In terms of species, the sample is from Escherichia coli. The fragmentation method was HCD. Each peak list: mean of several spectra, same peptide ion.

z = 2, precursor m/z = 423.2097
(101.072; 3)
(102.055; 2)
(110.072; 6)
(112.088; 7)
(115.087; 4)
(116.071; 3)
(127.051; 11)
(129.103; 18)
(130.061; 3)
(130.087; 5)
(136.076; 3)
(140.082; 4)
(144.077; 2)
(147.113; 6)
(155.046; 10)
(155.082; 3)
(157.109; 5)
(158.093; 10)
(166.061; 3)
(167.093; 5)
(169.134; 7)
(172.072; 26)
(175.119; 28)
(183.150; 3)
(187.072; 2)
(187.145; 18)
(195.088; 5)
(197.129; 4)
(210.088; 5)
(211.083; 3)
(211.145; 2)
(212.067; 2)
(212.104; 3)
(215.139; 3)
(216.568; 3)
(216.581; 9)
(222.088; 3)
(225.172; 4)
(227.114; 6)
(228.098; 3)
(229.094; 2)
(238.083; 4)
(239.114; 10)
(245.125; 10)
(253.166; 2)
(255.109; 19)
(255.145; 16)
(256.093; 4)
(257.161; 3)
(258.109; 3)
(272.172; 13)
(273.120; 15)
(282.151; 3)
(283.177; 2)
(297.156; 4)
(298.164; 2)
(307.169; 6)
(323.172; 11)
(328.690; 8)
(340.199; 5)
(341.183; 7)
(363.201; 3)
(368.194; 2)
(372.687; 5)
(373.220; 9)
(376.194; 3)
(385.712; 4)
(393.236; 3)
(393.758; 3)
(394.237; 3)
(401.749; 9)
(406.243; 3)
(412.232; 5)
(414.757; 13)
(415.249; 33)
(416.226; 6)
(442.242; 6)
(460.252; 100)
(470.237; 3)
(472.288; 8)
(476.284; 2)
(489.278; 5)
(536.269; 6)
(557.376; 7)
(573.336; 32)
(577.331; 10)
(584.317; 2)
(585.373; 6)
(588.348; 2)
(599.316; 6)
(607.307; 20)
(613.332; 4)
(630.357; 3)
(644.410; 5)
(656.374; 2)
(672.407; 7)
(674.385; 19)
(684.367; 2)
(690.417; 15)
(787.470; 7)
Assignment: THAMMVR, 0.90
Modifications: none | Intensity explained: 13% | Residues whose order the peaks leave open: M4-V6
Peak annotations: y1 (175.119), y5 (607.307), y1-17 (158.093), b2 (239.114), immonium R-17 (112.088), immonium H (110.072), y4 (536.269), y6^2 (372.687), y1-18 (157.109), y2-17 (257.161)